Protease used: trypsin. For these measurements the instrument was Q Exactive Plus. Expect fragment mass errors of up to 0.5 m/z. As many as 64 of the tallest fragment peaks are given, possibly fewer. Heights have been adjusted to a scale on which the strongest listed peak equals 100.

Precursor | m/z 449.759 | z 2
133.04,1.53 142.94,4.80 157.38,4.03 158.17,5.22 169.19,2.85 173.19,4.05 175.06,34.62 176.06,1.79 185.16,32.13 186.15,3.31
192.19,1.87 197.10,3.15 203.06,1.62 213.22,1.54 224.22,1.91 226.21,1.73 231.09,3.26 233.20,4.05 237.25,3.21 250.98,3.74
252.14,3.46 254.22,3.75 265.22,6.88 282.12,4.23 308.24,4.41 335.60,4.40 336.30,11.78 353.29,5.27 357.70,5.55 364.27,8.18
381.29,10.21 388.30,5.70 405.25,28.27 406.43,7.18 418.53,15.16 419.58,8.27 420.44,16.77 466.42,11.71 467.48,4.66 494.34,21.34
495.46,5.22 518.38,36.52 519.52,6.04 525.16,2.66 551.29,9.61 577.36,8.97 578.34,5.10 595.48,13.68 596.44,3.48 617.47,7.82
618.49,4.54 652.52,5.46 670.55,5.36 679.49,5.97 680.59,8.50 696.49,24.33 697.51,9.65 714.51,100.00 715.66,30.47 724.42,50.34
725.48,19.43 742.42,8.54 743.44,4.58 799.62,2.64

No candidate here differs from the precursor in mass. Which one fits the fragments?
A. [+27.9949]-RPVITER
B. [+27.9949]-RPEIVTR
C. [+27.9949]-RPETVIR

Choice A, [+27.9949]-RPVITER. b and y ion matches: 12 for A, 7 for B and 7 for C.

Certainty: 90%
Labelled peaks:
| m/z | ion |
|---|---|
| 714.51 | y6 |
| 724.42 | b6 |
| 518.38 | y4 |
| 175.06 | y1 |
| 185.16 | b1 |
| 715.66 | y6 M+1 |
| 405.25 | y3 |
| 696.49 | y6-H2O or a6 |
| 494.34 | b4 |
| 725.48 | b6 M+1 |
| 595.48 | b5 |
| 381.29 | b3 |
| 577.36 | b5-H2O |
| 364.27 | b3-NH3 |
| 617.47 | y5 |
| 406.43 | y3 M+1 |
| 265.22 | b2-NH3 |
| 519.52 | y4 M+1 |
| 388.30 | y3-NH3 |
| 353.29 | a3 |
| 158.17 | y1-NH3 |
| 495.46 | b4 M+1 |
| 282.12 | b2 |
| 254.22 | a2 |
| 596.44 | b5 M+1 |